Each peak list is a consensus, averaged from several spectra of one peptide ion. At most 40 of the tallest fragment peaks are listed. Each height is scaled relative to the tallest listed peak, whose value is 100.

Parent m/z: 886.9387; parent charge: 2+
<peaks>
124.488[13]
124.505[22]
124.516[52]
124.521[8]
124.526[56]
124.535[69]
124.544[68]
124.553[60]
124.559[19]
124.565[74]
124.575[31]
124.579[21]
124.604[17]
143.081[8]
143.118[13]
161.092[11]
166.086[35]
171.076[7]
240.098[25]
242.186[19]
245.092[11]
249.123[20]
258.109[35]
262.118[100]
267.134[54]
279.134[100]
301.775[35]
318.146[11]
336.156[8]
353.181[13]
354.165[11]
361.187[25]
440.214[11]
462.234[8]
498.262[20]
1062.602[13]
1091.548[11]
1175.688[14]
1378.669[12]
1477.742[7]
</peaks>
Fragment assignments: 166.086 is y1 +F; 267.134 is y2 +T; 354.165 is y3 +S; 262.118 is b2 +FN; 361.187 is b3 +V; 462.234 is b4 +T; 249.123 is y2-H2O; 336.156 is y3-H2O; 245.092 is b2-NH3
Putative peptide: FNVTTSAQSIEQLSTF, probability 90%
Modifications: none | Formula: C78H121N19O28 | Calculated mass: 1771.8628 Da | Matched intensity: 24% | Backbone bonds with an ion: 6 of 15 | Protein match: Anaerobic glycerol-3-phosphate dehydrogenase subunit A (glpA, P0A9C0) | Taxon: Escherichia coli

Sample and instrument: The sample was sourced from Escherichia coli. How were the ions fragmented? By HCD.